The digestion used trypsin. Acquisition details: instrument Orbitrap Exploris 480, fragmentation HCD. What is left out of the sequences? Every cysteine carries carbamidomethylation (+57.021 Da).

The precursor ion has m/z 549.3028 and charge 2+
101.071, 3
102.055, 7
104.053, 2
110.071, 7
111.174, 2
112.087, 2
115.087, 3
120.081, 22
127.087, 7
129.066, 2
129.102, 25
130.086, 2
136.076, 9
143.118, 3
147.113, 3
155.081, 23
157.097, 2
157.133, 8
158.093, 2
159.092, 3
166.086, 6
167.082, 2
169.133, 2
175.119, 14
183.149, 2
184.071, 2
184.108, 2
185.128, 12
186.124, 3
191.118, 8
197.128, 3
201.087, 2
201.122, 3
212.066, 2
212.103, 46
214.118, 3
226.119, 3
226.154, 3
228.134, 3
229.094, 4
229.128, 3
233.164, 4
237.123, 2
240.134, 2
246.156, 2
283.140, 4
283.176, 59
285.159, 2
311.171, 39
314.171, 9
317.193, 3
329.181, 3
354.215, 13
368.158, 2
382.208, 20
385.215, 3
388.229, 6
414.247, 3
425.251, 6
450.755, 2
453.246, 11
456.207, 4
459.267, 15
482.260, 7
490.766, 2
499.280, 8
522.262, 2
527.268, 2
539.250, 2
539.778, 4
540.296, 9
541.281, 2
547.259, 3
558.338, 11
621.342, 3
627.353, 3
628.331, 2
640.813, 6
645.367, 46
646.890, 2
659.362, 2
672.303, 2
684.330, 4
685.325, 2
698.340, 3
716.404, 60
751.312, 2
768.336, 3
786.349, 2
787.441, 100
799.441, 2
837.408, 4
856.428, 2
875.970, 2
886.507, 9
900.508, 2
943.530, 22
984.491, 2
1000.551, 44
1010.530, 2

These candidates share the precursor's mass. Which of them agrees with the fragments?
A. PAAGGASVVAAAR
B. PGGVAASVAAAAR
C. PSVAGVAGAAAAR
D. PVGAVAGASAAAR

Which one? B, PGGVAASVAAAAR.

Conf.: 99%
Peak assignments:
m/z 787.441: y9
m/z 716.404: y8
m/z 283.176: a4
m/z 212.103: b3
m/z 645.367: y7
m/z 1000.551: y12
m/z 311.171: b4
m/z 129.102: internal GV-28
m/z 155.081: b2
m/z 943.530: y11
m/z 382.208: b5
m/z 459.267: y5
m/z 175.119: y1
m/z 354.215: a5
m/z 558.338: y6
m/z 453.246: b6
m/z 540.296: precursor-18^2
m/z 886.507: y10
m/z 127.087: a2
m/z 425.251: a6
m/z 388.229: y4
m/z 385.215: y9-18^2
m/z 229.128: y2-17
m/z 317.193: y3
m/z 627.353: y7-18
m/z 228.134: internal GVA
m/z 214.118: internal GGV
m/z 329.181: internal VAAS
m/z 246.156: y2
m/z 157.097: internal GV
m/z 184.108: a3
m/z 522.262: b7-18
m/z 112.087: immonium R-17
m/z 158.093: y1-17